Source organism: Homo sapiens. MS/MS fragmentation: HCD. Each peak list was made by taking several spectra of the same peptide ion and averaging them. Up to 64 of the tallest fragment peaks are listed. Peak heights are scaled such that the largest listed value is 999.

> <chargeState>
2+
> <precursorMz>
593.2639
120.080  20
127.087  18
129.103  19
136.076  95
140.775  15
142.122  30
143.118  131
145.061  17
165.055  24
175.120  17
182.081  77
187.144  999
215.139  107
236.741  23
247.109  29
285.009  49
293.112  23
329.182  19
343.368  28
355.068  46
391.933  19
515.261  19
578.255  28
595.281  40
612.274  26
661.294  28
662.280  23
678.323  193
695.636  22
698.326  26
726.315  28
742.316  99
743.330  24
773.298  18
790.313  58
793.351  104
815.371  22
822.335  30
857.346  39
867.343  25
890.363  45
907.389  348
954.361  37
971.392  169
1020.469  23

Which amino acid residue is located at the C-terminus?
Y, that is, tyrosine.

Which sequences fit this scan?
{"TLNDM(+15.99)RQEY": "almost certain"}

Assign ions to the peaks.
136.076 = immonium Y | 182.081 = y1 | 187.144 = a2 | 215.139 = b2 | 293.112 = y2-H2O | 329.182 = b3 | 578.255 = y4-NH3 | 595.281 = y4 | 678.323 = y5-CH4SO | 742.316 = y5 | 743.330 = y5 13C | 793.351 = y6-CH4SO | 857.346 = y6 | 907.389 = y7-CH4SO | 954.361 = y7-NH3 | 971.392 = y7 | 1020.469 = y8-CH4SO